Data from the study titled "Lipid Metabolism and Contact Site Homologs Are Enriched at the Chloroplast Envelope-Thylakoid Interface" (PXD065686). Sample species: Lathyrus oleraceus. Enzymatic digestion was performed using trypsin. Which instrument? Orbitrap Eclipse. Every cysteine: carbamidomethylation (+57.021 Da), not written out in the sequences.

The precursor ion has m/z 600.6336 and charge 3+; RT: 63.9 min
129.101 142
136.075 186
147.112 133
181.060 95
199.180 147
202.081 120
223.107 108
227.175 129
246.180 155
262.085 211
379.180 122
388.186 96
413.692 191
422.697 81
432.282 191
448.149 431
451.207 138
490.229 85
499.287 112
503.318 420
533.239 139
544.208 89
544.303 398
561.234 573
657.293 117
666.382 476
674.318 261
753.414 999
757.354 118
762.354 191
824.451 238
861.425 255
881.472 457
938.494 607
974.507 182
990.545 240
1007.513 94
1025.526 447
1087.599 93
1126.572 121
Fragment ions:
* 147.11 = y(1) +K
* 246.18 = y(2) +V
* 432.28 = y(4) +SV
* 503.32 = y(5) +A
* 666.38 = y(6) +Y
* 753.41 = y(7) +S
* 824.45 = y(8) +A
* 881.47 = y(9) +G
* 938.49 = y(10) +G
* 1025.53 = y(11) +S
* 1126.57 = y(12) +T
* 262.09 = b(2) +NM[+15.9949]
* 448.15 = b(4) +GE
* 561.23 = b(5) +I
* 674.32 = b(6) +L
* 129.10 = y(1)-H2O
* 1007.51 = y(11)-H2O
* 544.21 = b(5)-NH3
* 657.29 = b(6)-NH3
* 757.35 = b(7)-H2O
* 533.24 = a(5)
* 199.18 = int. IL-CO
* 202.08 = int. SGG
* 227.18 = int. IL
* 136.08 = imm. Y
Rank 1: NM[+15.9949]GEILTSGGASYASVVK (prob. 0.99)
Modified residues: oxidation on M2
Molecular formula: C76H126N20O28S
Monoisotopic mass: 1798.8771 Da
Error: +1.0 ppm
Bond coverage: 14 of 17
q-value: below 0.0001
Protein's organism: Pisum sativum
Measured neutral mass: 1798.879 Da
Order not shown by the fragments: N1-M2, G3-E4, S15-V16